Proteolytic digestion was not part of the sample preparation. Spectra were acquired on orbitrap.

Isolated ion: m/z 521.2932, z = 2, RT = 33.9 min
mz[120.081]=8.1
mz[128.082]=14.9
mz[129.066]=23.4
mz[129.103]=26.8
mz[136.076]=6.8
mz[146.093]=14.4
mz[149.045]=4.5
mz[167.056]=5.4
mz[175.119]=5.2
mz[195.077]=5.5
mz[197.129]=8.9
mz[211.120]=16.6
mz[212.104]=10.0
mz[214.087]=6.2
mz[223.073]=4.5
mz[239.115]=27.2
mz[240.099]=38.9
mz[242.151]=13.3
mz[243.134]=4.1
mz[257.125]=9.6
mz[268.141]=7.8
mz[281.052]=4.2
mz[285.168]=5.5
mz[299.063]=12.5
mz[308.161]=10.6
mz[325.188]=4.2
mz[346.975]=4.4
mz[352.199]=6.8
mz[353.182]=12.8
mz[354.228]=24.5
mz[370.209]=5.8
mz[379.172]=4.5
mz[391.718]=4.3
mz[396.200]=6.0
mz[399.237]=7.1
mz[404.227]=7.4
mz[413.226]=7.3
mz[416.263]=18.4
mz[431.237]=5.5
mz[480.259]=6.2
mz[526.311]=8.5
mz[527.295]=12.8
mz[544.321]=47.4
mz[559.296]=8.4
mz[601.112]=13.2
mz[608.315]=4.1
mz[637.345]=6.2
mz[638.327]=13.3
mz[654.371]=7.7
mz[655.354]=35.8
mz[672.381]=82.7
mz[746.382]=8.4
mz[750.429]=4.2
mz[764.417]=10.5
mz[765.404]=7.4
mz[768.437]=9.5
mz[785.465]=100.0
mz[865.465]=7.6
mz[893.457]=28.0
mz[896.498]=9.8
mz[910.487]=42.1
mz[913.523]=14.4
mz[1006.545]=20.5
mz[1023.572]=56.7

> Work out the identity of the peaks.
239.115	b2-H2O
240.099	b2-NH3
242.151	y2-H2O
243.134	y2-NH3
257.125	b2
285.168	int(QR)
352.199	b3-H2O
353.182	b3-NH3
370.209	b3
391.718	b6²⁺
399.237	y3-NH3
413.226	int(QQR)
416.263	y3
480.259	b4-H2O
526.311	y4-H2O
527.295	y4-NH3
544.321	y4
608.315	b5-H2O
655.354	y5-NH3
672.381	y5
764.417	b6-H2O
765.404	b6-NH3
768.437	y6-NH3
785.465	y6
893.457	b7-NH3
896.498	y7-NH3
910.487	b7
913.523	y7

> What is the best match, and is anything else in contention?
* QQLQQRQI | 0.99

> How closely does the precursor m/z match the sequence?
Calculated m/z 521.2936 implies an error of -0.8 ppm.

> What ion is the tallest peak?
Ion y6 is the peak at m/z 785.465: the last 6 residues (LQQRQI), charge 1+.

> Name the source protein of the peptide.
Mitochondrial import receptor subunit TOM22 homolog (TOMM22, Q9NS69), residues 112 to 119.